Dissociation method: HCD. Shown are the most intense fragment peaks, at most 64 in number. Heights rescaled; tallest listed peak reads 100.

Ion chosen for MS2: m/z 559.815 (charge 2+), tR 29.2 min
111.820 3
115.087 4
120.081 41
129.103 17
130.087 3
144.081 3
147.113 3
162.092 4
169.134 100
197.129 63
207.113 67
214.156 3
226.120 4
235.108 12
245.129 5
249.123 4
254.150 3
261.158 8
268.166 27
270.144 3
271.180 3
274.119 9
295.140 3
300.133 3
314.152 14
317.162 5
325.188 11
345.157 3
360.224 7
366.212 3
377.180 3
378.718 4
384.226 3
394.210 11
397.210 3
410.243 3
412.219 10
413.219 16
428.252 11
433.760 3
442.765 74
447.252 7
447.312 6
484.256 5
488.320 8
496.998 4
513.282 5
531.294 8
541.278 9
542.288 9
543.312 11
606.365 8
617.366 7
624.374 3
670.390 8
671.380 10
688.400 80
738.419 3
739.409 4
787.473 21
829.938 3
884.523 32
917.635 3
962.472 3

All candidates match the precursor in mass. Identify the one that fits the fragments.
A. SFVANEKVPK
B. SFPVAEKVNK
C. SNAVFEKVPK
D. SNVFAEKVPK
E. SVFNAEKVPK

Selected: B, SFPVAEKVNK.

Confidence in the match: 99%
Identified fragments: 169.134 PV-CO internal | 688.400 y6 | 442.765 y8(2+) | 207.113 a2 | 197.129 PV internal | 120.081 F immonium | 884.523 y8 | 268.166 PVA internal | 787.473 y7 | 129.103 y1-H2O | 413.219 b4-H2O | 314.152 b3-H2O | 235.108 b2 | 428.252 VAEK internal | 671.380 y6-NH3 | 261.158 y2 | 670.390 y6-H2O | 488.320 y4 | 617.366 y5 | 360.224 y3 | 245.129 FP internal | 484.256 b5-H2O | 433.760 y8-H2O(2+) | 397.210 PVAE internal | 624.374 PVAEKV internal | 147.113 y1 | 130.087 y1-NH3